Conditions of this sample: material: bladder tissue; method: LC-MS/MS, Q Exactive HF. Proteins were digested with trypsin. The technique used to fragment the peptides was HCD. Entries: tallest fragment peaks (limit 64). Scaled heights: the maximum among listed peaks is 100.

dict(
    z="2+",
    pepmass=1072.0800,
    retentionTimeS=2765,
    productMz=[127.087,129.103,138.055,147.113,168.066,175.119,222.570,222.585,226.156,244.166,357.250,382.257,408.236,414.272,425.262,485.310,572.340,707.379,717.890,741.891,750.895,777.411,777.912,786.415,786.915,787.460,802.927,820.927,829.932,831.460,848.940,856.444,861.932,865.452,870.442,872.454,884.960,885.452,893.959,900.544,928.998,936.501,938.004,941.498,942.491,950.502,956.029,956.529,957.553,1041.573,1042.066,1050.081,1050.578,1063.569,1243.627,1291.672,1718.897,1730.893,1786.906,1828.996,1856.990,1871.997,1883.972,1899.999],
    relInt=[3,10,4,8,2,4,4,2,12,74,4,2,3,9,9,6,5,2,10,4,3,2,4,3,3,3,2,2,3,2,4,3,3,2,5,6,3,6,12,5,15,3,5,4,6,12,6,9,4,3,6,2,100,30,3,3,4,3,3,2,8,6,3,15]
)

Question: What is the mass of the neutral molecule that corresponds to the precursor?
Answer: 2142.145 Da, where the mass equals 2 times (m/z − 1.00728).

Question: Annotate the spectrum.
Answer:
y1 147.113
y2 244.166
y3 357.250
y4 414.272
y5 485.310
y6 572.340
y9 831.460
y13 1243.627
y18 1718.897
y19 2+ 938.004
b3 425.262
b7 787.460
b8 900.544
b13 2+ 707.379
b14 2+ 750.895
b15 2+ 786.415
b16 2+ 829.932
b17 2+ 865.452
b18 1786.906
b18 2+ 893.959
b19 1899.999
b19 2+ 950.502
y1-H2O 129.103
y2-H2O 226.156
y10-H2O 942.491
y19-H2O 1856.990
y19-H2O 2+ 928.998
b3-NH3 408.236
b14-H2O 2+ 741.891
b15-H2O 2+ 777.411
b16-H2O 2+ 820.927
b17-H2O 2+ 856.444
b18-H2O 2+ 884.960
b18-NH3 2+ 885.452
b19-H2O 2+ 941.498
a19 1871.997
parent-NH3 2+ 1063.569
b15 2+ M+1 786.915

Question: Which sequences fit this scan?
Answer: (+43.01)-KPRPPPALGPEETSASAGLPK - confident, 99%

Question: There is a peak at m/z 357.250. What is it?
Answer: That's y3 at m/z 357.250, in other words the last 3 residues (LPK), charge 1+.

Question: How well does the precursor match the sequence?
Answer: Since the calculated m/z is 1072.0789, the error works out to +1.0 ppm.

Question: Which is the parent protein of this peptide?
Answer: Protein SET (SET, Q01105), residues 15 to 35.